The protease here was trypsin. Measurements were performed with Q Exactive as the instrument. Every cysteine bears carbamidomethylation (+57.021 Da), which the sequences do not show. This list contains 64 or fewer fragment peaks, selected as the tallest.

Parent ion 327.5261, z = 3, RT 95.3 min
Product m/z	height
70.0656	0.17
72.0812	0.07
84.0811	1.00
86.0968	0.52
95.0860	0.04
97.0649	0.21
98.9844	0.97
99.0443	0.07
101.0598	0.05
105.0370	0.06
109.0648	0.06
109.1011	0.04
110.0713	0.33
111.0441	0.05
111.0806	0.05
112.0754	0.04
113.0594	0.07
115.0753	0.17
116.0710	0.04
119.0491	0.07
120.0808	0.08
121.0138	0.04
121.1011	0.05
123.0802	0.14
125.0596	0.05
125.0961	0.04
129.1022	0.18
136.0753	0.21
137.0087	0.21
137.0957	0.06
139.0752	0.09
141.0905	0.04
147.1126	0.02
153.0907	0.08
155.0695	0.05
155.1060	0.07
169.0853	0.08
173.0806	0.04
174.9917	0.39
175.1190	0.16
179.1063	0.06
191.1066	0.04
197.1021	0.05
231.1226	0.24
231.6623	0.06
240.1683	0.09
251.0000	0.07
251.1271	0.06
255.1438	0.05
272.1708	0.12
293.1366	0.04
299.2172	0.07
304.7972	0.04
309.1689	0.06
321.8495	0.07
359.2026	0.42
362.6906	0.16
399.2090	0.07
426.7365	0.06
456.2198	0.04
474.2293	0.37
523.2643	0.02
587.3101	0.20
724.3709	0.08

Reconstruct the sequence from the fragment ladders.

Precursor m/z 327.5261, charge 3+, neutral mass 979.556 Da.

y ladder, read from the C-terminal end, beginning with water plus a proton (19.018):
y1 175.1190: +156.1012 = R
y2 272.1708: +97.0518 = P
y3 359.2026: +87.0318 = S
y4 474.2293: +115.0267 = D
y5 587.3101: +113.0808 = L/I
y6 724.3709: +137.0608 = H
Interval from the last y ion to the full peptide (MH+): 256.19 = possibly K + K

These steps get as far as [256.19 Da]HLDSPR, leaving the gaps open. L stands for leucine or isoleucine, which have the same mass.

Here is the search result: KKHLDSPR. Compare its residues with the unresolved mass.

The gap of 256.19 is KK, calculated 256.190.
Calculated mass 979.556 Da; observed 979.556 Da.

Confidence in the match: 0.99
Fragment assignments: {"175.12": "y(1)", "272.17": "y(2)", "359.20": "y(3)", "474.23": "y(4)", "587.31": "y(5)", "724.37": "y(6)", "362.69": "y(6)++", "426.74": "y(7)++", "129.10": "b(2)++", "255.14": "y(2)-NH3", "456.22": "y(4)-H2O", "240.17": "b(2)-NH3", "321.85": "parent-NH3+++", "70.07": "immonium P", "84.08": "immonium K-NH3", "86.10": "immonium L/I", "110.07": "immonium H"}